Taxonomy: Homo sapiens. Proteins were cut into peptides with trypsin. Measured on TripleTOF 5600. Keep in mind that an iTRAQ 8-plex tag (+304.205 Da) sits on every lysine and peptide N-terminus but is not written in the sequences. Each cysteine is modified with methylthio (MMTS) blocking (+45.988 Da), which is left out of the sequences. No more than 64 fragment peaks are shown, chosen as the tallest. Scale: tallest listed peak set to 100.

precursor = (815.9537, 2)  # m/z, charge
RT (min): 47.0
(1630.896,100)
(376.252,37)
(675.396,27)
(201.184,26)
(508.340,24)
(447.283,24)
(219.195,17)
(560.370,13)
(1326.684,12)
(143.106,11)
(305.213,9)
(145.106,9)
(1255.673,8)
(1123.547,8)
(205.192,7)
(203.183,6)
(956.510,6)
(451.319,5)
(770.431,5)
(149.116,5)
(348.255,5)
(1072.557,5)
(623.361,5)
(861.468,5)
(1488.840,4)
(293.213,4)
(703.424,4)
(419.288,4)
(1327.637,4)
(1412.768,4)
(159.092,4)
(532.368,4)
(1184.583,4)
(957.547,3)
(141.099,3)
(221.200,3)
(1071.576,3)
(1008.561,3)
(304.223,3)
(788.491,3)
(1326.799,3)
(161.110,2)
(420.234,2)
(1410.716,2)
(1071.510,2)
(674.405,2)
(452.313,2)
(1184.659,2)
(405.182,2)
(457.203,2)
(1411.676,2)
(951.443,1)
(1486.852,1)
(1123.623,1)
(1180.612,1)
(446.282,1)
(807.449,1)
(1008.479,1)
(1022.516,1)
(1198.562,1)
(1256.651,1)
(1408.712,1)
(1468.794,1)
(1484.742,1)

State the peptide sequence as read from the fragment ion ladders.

A neutral mass of 1629.893 Da follows from the precursor at m/z 815.9537 with charge 2+.

y series, reading in from the C-terminus, initial value water plus a proton (19.018):
y1 451.319: +432.301 = K(+304.21)
y2 508.340: +57.021 = G
y3 623.361: +115.021 = D
y4 770.431: +147.070 = F
y5 956.510: +186.079 = W
y? 1255.673: +299.163 = maybe L/I + W; order not shown
Step from the last y ion to MH+: 375.23 = A with the terminal +304.21

b ions: N-terminus first, starting mass one proton (1.007):
b1 376.252: +375.245 = A with the terminal +304.21
b2 447.283: +71.031 = A
b3 560.370: +113.087 = L/I
b4 675.396: +115.026 = D
b5 861.468: +186.072 = W

The match is AAIDWFDGK (calculated mass 1629.898 Da). Caveat: nothing in these steps tells L from I.

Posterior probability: 0.99
Marked peaks:
- 451.319: y1
- 508.340: y2
- 623.361: y3
- 770.431: y4
- 956.510: y5
- 1255.673: y8
- 376.252: b1
- 447.283: b2
- 560.370: b3
- 675.396: b4
- 861.468: b5
- 1008.561: b6
- 1180.612: b8
- 348.255: a1
- 419.288: a2
- 532.368: a3
- 807.449: precursor-NH3^2
- 1630.896: precursor
- 159.092: imm(W)
- 305.213: intact tag